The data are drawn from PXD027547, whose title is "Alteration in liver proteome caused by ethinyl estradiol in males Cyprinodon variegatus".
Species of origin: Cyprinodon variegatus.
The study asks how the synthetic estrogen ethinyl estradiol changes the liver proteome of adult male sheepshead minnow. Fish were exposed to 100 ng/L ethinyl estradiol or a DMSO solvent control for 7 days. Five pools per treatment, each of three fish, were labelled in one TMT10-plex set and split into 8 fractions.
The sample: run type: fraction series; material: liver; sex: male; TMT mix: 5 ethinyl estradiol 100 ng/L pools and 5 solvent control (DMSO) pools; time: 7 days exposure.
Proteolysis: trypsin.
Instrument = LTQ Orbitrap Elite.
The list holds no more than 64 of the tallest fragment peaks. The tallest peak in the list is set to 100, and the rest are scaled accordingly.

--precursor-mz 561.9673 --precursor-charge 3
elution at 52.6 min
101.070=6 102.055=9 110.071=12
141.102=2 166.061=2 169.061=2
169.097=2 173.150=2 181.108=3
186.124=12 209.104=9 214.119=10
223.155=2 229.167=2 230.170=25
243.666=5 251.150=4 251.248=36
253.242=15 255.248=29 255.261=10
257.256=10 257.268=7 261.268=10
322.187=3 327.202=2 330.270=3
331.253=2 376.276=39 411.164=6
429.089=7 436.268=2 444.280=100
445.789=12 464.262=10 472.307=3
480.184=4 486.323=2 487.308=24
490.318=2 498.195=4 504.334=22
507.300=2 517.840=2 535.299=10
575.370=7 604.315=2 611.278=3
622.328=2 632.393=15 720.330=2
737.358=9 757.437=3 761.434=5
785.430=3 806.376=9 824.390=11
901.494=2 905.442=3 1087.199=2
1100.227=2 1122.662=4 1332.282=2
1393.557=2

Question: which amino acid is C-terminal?
Lysine, symbol K.

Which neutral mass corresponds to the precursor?
The expression (m/z − 1.00728) × 3 evaluates to 1682.880 Da.

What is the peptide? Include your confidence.
  NVIHASDSVEGAQK(tmt) | 0.99

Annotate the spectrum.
{"101.07": "Imm-Q", "102.06": "Imm-E", "110.07": "Imm-H", "186.12": "a2", "214.12": "b2", "230.17": "whole tag", "322.19": "int. IHA", "327.20": "b3", "376.28": "y1", "411.16": "int. HASD", "436.27": "a4", "464.26": "b4", "486.32": "y2-H2O", "487.31": "y2-NH3", "504.33": "y2", "507.30": "a5", "535.30": "b5", "575.37": "y3", "604.32": "b6-H2O", "622.33": "b6", "632.39": "y4", "720.33": "b7-NH3", "737.36": "b7", "761.43": "y5", "785.43": "y13++", "806.38": "b8-H2O", "824.39": "b8", "905.44": "b9-H2O"}

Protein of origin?
Nucleoside diphosphate kinase (A0A3Q2DTG4), residues 159 to 172.

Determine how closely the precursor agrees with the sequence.
Calculated m/z: 561.9670; error: +0.6 ppm.

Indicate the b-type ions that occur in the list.
b2, b3, b4, b5, b6, b7 and b8.

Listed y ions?
y1, y2, y3, y4, y5 and y13.